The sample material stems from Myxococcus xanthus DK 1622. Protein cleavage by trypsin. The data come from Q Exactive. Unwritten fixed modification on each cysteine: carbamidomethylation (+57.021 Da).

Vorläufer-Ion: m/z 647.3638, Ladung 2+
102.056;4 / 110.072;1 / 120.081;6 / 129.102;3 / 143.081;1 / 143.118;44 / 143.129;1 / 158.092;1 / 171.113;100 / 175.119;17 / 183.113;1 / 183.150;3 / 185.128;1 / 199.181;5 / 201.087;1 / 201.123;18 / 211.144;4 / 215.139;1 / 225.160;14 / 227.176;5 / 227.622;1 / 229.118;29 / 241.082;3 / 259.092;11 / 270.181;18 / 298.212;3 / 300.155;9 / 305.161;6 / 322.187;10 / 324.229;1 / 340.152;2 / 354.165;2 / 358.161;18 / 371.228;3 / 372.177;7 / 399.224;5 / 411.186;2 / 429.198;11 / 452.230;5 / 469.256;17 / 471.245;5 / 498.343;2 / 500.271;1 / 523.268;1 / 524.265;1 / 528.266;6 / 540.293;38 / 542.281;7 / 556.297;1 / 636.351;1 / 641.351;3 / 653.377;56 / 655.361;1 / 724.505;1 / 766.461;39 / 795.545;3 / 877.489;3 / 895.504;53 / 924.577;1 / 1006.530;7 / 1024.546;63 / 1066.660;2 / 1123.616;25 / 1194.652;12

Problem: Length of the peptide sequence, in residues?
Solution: Length: 11 residues.

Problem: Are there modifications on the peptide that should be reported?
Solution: Modifications to report: none.

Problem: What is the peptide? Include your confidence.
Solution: VAVEEIIAFFR - firm, 99%

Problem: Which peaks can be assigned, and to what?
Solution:
immonium E 102.06
immonium F 120.08
a2 143.12
y1-NH3 158.09
b2 171.11
y1 175.12
int IA 185.13
int II-CO 199.18
int VE-CO 201.12
int II 227.18
int VE 229.12
int EE-H2O 241.08
int EE 259.09
b3 270.18
int IIA 298.21
int AVE 300.16
y2-NH3 305.16
y2 322.19
int VEE-H2O 340.15
int EEI-H2O 354.17
int VEE 358.16
a4 371.23
int EEI 372.18
b4 399.22
int AVEE 429.20
y3-NH3 452.23
y3 469.26
int VEEI 471.25
a5 500.27
y4-NH3 523.27
b5 528.27
y4 540.29
y5-NH3 636.35
b6 641.35
y5 653.38
y6 766.46
y7-H2O 877.49
y7 895.50
y8-H2O 1006.53
y8 1024.55
y9 1123.62
y10 1194.65

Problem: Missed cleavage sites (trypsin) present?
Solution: No, none.

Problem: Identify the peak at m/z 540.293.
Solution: m/z 540.293 = y4; the last 4 residues (AFFR), charge 1+.

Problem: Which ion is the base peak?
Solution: mz=171.113; ion=b2; description=the first 2 residues (VA), charge 1+